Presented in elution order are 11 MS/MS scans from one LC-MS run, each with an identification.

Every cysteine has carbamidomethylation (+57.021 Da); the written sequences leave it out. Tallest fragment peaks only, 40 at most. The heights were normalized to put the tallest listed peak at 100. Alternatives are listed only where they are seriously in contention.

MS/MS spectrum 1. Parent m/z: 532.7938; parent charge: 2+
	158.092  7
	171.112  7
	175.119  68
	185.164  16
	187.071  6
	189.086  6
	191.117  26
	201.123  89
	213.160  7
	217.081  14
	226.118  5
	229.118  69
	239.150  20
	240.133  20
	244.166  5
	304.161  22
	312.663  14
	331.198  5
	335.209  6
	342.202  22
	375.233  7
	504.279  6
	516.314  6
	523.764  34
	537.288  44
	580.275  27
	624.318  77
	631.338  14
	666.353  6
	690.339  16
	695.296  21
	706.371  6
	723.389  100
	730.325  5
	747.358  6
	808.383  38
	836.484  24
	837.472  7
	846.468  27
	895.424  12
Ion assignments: y1 (175.119) | y4 (537.288) | y5 (624.318) | y5++ (312.663) | y6 (723.389) | b2 (229.118) | b3 (342.202) | y1-NH3 (158.092) | a2 (201.123) | int IV-CO (185.164) | int IV (213.160) | int PQ (226.118)
Putative peptide: DLIVSPQHR
Certainty: 98%

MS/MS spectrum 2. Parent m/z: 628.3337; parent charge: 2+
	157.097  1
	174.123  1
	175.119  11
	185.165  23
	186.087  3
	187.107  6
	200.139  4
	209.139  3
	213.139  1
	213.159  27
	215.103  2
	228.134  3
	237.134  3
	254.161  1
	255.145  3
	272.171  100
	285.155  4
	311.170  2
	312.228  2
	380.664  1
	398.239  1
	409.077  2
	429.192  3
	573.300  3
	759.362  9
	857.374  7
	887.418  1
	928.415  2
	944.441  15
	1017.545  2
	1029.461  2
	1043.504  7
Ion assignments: y1 (175.119) | y2 (272.171) | y5 (573.300) | y7 (759.362) | y8 (887.418) | y9 (944.441) | y10 (1043.504) | b2 (213.159) | b3 (312.228) | y2-H2O (254.161) | y2-NH3 (255.145) | a2 (185.165) | int VG (157.097) | int GQ (186.087) | int SV (187.107) | int VD (215.103) | int VGQ (285.155) | int LVGQ (398.239)
Putative peptide: VLVGQGESVDPR
Certainty: 99%
From protein: Trk system potassium uptake protein TrkH (trkH-2, Q5LRP3)

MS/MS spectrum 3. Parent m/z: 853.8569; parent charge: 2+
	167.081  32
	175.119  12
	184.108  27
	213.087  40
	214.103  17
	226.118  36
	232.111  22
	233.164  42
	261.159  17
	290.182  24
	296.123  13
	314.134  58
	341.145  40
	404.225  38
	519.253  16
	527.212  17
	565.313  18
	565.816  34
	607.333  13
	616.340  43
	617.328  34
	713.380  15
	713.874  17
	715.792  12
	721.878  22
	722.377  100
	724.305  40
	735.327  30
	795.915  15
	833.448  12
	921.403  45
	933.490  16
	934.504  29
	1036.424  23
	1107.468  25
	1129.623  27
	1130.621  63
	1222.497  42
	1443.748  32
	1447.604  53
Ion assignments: y1 (175.119) | y4 (404.225) | y5 (519.253) | y7 (735.327) | y8 (921.403) | y9 (1036.424) | y10 (1107.468) | y11 (1222.497) | y13 (1447.604) | y13++ (724.305) | y13-NH3++ (715.792) | a2 (232.111) | int PQD (341.145) | int PQDAD (527.212)
Putative peptide: QMPQDADWTDDTGAR
Certainty: 99%
From protein: Histidinol dehydrogenase (hisD, Q5LL27)

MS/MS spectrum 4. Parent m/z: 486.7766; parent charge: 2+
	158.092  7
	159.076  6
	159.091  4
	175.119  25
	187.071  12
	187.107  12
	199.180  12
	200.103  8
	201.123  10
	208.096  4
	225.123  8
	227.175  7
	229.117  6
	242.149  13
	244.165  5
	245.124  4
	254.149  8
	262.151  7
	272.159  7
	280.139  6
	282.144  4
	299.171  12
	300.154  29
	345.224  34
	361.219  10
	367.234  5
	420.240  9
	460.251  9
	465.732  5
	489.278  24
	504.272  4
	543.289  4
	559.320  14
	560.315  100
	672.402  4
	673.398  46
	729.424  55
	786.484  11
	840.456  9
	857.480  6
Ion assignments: y1 (175.119) | y2 (262.151) | y3 (361.219) | y4 (489.278) | y5 (560.315) | y6 (673.398) | y7 (786.484) | b2 (187.071) | b3 (300.154) | y1-NH3 (158.092) | y2-NH3 (245.124) | y5-NH3 (543.289) | b3-H2O (282.144) | a2 (159.076) | a3 (272.159) | int VS (187.107) | int LL-CO (199.180) | int AQ (200.103) | int DL-CO (201.123) | int LL (227.175) | int DL (229.117) | int AQV (299.171)
Putative peptide: ADLLAQVSR
Certainty: 99%
From protein: Glutamate synthase [NADPH] large chain (gltB, Q5LLZ6)

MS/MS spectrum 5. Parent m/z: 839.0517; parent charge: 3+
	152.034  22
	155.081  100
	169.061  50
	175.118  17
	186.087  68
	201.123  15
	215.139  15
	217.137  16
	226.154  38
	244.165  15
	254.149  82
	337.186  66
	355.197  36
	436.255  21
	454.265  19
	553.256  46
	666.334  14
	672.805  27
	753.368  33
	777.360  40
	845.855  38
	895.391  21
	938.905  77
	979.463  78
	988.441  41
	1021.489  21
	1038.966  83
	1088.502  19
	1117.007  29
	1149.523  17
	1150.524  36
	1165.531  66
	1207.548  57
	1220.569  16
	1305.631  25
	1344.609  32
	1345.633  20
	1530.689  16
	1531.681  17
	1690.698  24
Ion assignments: y1 (175.118) | y4 (553.256) | y5 (666.334) | y6 (753.368) | y8 (979.463) | y10 (1150.524) | y11 (1207.548) | y12 (1344.609) | y12++ (672.805) | y14 (1530.689) | y15 (1690.698) | y15++ (845.855) | y16++ (895.391) | y17++ (938.905) | y18++ (988.441) | y19++ (1038.966) | y20++ (1088.502) | y21++ (1117.007) | y22++ (1165.531) | y22+++ (777.360) | b2 (186.087) | y23-H2O++ (1220.569) | b2-NH3 (169.061) | int PG (155.081) | int VT (201.123) | int PGV (254.149) | int PGVT (355.197) | int PGVTV (454.265) | y14 isotope (1531.681)
Putative peptide: GQPGVTVSVCGEHGGNPESIAFCR
Certainty: 99%
From protein: Pyruvate, phosphate dikinase (ppdK, Q5LTQ4)

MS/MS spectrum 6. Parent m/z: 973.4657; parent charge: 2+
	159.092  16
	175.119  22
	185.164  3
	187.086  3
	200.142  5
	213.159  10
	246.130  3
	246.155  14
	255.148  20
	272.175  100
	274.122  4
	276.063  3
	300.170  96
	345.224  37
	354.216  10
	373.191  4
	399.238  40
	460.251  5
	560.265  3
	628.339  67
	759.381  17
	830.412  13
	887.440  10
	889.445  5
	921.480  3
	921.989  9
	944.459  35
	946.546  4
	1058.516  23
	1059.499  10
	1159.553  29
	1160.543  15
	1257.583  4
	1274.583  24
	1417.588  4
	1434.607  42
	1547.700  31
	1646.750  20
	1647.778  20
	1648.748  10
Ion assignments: y1 (175.119) | y2 (246.155) | y3 (345.224) | y4 (460.251) | y6 (628.339) | y7 (759.381) | y8 (830.412) | y9 (887.440) | y10 (944.459) | y11 (1058.516) | y12 (1159.553) | y13 (1274.583) | y14 (1434.607) | y15 (1547.700) | y16 (1646.750) | b2 (300.170) | b3 (399.238) | b9 (1059.499) | y14-NH3 (1417.588) | a2 (272.175) | int IV-CO (185.164) | int IV (213.159) | int LC (274.122) | int CD (276.063) | int VLC (373.191) | imm(W) (159.092)
Putative peptide: WIVLCDTNGGAMPADVAR
Certainty: 99%
From protein: Citramalate synthase (SPO2130, Q5LRJ7)

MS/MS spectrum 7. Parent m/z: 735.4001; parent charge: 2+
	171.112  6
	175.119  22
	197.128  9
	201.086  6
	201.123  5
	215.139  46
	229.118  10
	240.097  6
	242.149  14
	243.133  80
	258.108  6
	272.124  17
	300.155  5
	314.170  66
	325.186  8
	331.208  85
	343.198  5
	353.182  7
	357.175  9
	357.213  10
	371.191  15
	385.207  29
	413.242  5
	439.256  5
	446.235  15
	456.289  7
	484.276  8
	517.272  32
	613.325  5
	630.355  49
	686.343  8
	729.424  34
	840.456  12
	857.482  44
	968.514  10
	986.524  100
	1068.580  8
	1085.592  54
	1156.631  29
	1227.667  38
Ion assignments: y1 (175.119) | y3 (331.208) | y4 (446.235) | y5 (517.272) | y6 (630.355) | y7 (729.424) | y8 (857.482) | y9 (986.524) | y10 (1085.592) | y11 (1156.631) | y12 (1227.667) | b2 (243.133) | b3 (314.170) | b4 (385.207) | b5 (484.276) | y9-H2O (968.514) | a2 (215.139) | a4 (357.213) | int AV (171.112) | int EA (201.086) | int VE-CO (201.123) | int VE (229.118) | int EQ-H2O (240.097) | int AAV (242.149) | int EQ (258.108) | int EAA (272.124) | int AVE (300.155) | int VEQ (357.175) | int EAAV (371.191)
Putative peptide: LEAAVEQVLADGVR
Certainty: 99%
From protein: 3-isopropylmalate dehydrogenase (leuB, Q5LWZ5)

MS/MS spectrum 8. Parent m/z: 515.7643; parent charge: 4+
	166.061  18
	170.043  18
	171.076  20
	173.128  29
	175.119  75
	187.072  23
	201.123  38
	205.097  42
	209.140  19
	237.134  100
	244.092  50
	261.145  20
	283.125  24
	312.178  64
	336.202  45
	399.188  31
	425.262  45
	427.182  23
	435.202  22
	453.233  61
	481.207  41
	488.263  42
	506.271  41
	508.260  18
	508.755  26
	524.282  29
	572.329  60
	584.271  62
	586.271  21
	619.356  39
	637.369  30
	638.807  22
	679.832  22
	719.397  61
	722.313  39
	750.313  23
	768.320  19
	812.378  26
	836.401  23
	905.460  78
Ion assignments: y1 (175.119) | y2 (312.178) | y3 (425.262) | y4 (572.329) | y5 (719.397) | y7 (905.460) | y7++ (453.233) | y11++ (638.807) | b2 (237.134) | b3 (336.202) | b5 (524.282) | b6 (637.369) | y8-H2O++ (508.260) | y8-NH3++ (508.755) | b5-H2O (506.271) | b6-H2O (619.356) | a2 (209.140) | int VT-CO (173.128) | int AD (187.072) | int VT (201.123) | int FG (205.097) | int DQ (244.092) | int GEFF (481.207)
Putative peptide: VHVTSIFGADQGEFFIHR
Certainty: 99%
From protein: Carbonic anhydrase (SPO3715, Q5LM49)

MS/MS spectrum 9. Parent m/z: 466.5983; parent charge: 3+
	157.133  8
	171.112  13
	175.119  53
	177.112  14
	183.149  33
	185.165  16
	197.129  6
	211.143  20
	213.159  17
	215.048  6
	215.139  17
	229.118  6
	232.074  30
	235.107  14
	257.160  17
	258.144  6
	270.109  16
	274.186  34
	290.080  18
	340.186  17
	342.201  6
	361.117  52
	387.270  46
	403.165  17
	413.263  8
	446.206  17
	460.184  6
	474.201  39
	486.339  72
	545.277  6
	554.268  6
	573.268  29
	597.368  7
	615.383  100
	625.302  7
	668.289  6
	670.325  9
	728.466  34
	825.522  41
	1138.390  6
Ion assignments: y1 (175.119) | y2 (274.186) | y3 (387.270) | y4 (486.339) | y5 (615.383) | y6 (728.466) | y7 (825.522) | y7++ (413.263) | b2 (232.074) | b3 (361.117) | b4 (474.201) | b5 (573.268) | b6 (670.325) | y2-NH3 (257.160) | y5-H2O (597.368) | a4 (446.206) | a5 (545.277) | int PL-CO (183.149) | int IV-CO (185.165) | int VP (197.129) | int PL (211.143) | int IV (213.159) | int EV (229.118) | int CE (290.080) | int PLE (340.186) | int EIV (342.201) | int CEI (403.165)
Putative peptide: ACEIVPLEVIVR
Certainty: 99%
From protein: Phosphoribosylaminoimidazole-succinocarboxamide synthase (purC, Q5LS81)

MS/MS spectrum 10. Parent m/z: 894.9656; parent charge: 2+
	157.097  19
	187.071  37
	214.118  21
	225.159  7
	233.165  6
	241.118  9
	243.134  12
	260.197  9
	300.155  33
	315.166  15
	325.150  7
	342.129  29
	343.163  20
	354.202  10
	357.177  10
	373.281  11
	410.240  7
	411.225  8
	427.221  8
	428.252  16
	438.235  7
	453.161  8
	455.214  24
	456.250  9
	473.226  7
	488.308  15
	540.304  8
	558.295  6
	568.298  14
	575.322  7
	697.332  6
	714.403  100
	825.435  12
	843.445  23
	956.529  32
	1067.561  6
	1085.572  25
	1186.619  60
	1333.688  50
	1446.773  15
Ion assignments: y2 (260.197) | y3 (373.281) | y4 (488.308) | y6 (714.403) | y7 (843.445) | y8 (956.529) | y9 (1085.572) | y10 (1186.619) | y11 (1333.688) | y12 (1446.773) | b2 (157.097) | b3 (214.118) | b4 (343.163) | b5 (456.250) | y7-H2O (825.435) | y9-H2O (1067.561) | b4-H2O (325.150) | b5-H2O (438.235) | a4 (315.166) | a5 (428.252) | int GE (187.071) | int EL (243.134) | int GEL (300.155) | int PED (342.129) | int PEDL (455.214) | int TELE (473.226) | int PEDLL (568.298)
Putative peptide: GVGELFTELEPEDLLK
Certainty: 99%
From protein: ATP-dependent Clp protease ATP-binding subunit ClpX (clpX, Q5LUP9)

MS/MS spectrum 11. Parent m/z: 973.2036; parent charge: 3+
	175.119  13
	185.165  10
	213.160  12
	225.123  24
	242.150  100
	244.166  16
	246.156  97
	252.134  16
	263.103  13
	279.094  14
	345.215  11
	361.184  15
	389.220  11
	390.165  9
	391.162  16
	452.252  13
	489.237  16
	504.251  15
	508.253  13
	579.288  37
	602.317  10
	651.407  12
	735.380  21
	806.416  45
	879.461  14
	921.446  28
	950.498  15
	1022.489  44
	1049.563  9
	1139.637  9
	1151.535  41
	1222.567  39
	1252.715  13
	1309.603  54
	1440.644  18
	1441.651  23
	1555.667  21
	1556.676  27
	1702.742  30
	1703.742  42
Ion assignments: y2 (244.166) | y3 (345.215) | y8 (879.461) | y9 (950.498) | y10 (1049.563) | b2 (213.160) | b6 (651.407) | b10 (1139.637) | b11 (1252.715) | a2 (185.165)
Putative peptide: IVLDPIPEYVIPATVTFVASTAQFTPK
Certainty: 90%
From protein: Multidrug resistance protein MdtA-like barrel-sandwich hybrid domain-containing protein (SPO0111, Q5LWQ4)
Further peaks fit a co-eluting peptide: LQFDMSAETDAGVAFDAR, 2+, precursor 972.44. Ions: y1 (175.119) | b2 (242.150) | y2 (246.156) | y3 (361.184) | b3 (389.220) | y4 (508.253) | y5 (579.288) | y7 (735.380) | y8 (806.416) | y9 (921.446) | y10 (1022.489) | y11 (1151.535) | y12 (1222.567) | y13 (1309.603) | y14 (1440.644) | y15 (1555.667) | y16 (1702.742)

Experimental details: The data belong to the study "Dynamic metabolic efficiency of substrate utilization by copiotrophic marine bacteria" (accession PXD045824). Species listed for the study: Alteromonas macleodii and Ruegeria pomeroyi DSS-3. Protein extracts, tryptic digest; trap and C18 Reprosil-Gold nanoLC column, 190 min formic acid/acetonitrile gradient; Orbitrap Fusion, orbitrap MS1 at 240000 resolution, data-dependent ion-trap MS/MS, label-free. Experimental condition: strain: DSS-3; material: cells; medium: acetate. The protease here was trypsin. The instrument used was Orbitrap Fusion.